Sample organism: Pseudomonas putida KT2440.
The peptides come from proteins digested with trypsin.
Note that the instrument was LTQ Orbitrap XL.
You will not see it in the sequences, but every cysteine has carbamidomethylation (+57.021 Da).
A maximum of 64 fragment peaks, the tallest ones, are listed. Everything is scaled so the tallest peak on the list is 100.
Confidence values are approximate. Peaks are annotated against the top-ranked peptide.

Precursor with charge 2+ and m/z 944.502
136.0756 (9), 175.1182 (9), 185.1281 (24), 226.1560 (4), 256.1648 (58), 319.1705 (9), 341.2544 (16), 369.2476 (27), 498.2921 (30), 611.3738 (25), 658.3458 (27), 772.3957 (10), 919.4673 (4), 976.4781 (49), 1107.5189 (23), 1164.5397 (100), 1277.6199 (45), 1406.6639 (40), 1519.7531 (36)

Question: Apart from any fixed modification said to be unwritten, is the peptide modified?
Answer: The answer is no.

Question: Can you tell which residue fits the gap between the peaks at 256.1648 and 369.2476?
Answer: Subtraction gives 113.0828, which matches the residue mass of leucine or isoleucine (L/I) (113.0841).

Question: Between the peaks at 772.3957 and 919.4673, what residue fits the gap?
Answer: The residue matching the gap of 147.0716 is phenylalanine (F), residue mass 147.0684.

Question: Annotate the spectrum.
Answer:
1164.5397 → y11
256.1648 → b3
976.4781 → y9
1277.6199 → y12
1406.6639 → y13
1519.7531 → y14
369.2476 → b4
658.3458 → y6
611.3738 → b6
185.1281 → b2
1107.5189 → y10
341.2544 → a4
772.3957 → y7
175.1182 → y1
319.1705 → y3
919.4673 → y8

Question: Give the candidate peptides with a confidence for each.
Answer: IAAILELGMGFNPELSGR 99%